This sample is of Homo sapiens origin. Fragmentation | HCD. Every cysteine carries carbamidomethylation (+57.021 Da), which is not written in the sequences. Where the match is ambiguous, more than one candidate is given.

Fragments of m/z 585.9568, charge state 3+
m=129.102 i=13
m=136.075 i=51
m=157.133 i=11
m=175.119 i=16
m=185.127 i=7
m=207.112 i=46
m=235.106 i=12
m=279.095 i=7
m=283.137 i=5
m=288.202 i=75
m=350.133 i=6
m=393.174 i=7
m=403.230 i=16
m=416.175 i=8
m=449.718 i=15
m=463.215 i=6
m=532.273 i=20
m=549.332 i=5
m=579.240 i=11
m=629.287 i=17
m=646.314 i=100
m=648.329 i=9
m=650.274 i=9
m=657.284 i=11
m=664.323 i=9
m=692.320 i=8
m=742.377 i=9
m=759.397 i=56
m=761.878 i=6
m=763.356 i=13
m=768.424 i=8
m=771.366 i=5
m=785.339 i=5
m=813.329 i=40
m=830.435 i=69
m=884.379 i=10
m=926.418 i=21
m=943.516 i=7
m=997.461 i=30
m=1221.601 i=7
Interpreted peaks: y1 +R at 175.119, y2 +L at 288.202, y3 +D at 403.230, y4 +E at 532.273, y5 +N at 646.314, y6 +L at 759.397, y7 +A at 830.435, y8 +I at 943.516, y10 +DY at 1221.601, b2 +AY at 235.106, b3 +D at 350.133, b6 +GKD at 650.274, b7 +Y at 813.329, b8 +I at 926.418, b9 +A at 997.461, y5-17 at 629.287, y6-17 at 742.377, a2 at 207.112, a7 at 785.339, internal IA-28 at 157.133, internal IA at 185.127, internal YD at 279.095, internal DGKD at 416.175, internal DYIA at 463.215, Y immonium at 136.075
Matches:
- AYDGKDYIALNEDLR (leaning, 80%)
- AYDGKDYLALNEDLR (doubtful, 20%)
I/L variants: identical fragment masses.
Neutral mass: 1754.849 Da